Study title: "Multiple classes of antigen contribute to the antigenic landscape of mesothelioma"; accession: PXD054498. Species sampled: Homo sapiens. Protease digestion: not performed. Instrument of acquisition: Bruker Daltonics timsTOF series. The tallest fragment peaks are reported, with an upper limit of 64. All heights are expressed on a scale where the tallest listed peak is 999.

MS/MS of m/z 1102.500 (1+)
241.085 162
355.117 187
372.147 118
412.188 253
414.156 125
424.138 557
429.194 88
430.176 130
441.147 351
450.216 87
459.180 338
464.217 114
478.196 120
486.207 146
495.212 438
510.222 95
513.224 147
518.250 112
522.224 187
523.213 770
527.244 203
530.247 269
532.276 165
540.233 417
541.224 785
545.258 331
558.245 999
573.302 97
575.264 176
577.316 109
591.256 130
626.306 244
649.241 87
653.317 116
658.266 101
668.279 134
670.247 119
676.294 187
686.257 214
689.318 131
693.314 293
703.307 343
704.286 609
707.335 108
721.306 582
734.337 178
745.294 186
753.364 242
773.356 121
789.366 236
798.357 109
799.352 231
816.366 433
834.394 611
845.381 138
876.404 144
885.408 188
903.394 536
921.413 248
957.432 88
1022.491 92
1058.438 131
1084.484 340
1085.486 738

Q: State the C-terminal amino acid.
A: Y = tyrosine.

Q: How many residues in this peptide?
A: 9 amino acid residues.

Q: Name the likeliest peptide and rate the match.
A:
- QENSVYLSY | 99%

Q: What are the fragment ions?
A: 545.258: y4+, 845.381: y7+, 372.147: b3+, 459.180: b4+, 558.245: b5+, 721.306: b6+, 834.394: b7+, 921.413: b8+, 527.244: y4-H2O+, 626.306: y5-H2O+, 957.432: y8-NH3+, 540.233: b5-H2O+, 541.224: b5-NH3+, 703.307: b6-H2O+, 704.286: b6-NH3+, 816.366: b7-H2O+, 903.394: b8-H2O+, 530.247: a5+, 693.314: a6+, 1084.484: precursor-H2O+, 1085.486: precursor-NH3+

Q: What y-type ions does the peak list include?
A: y4 and y7.